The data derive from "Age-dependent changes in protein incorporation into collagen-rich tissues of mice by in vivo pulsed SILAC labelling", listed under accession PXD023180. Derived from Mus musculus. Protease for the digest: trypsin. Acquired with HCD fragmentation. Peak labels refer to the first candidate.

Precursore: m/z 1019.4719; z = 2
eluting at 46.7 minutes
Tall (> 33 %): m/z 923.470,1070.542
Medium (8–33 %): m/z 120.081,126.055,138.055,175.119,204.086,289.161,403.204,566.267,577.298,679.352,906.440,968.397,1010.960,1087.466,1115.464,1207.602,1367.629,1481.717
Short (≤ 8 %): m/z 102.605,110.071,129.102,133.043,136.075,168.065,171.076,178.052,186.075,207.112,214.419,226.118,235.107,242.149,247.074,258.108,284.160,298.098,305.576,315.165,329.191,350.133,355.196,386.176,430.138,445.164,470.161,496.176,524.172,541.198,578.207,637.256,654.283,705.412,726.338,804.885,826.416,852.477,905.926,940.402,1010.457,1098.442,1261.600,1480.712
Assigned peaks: 923.47 (y7), 1070.54 (y8), 566.27 (y4), 1367.63 (y10), 1207.60 (y9), 1115.46 (b11), 403.20 (y3), 968.40 (b10), 175.12 (y1), 120.08 (immonium F), 1010.96 (p-17^2), 679.35 (y5), 1087.47 (a11), 906.44 (y7-17), 289.16 (y2), 1481.72 (y11 iso1), 1098.44 (b11-17), 1480.71 (y11), 136.08 (immonium Y), 470.16 (b6-17), 110.07 (immonium H), 940.40 (a10), 541.20 (b7-17), 804.89 (y13^2), 386.18 (y3-17), 1010.46 (p-18^2), 654.28 (b8-17), 826.42 (y6), 133.04 (immonium C(cam)), 445.16 (internal C(+57.02)HF), 298.10 (internal C(+57.02)H), 242.15 (internal GAL)
Call: GGNSNGALC(+57.02)HFPFLYNNR
Estimated probability: 0.99
Formula: C89H128N28O26S; Theoretical neutral mass: 2036.9275 Da; Error: +0.8 ppm; Explained intensity: 68%; Backbone bonds with an ion: 12 of 17; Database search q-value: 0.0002; From protein: Fibronectin (Fn1, P11276); Location: 412-429; Species: Mus musculus; Observed mass: 2036.929 Da; Residues whose order the peaks leave open: G1-N5, G6-A7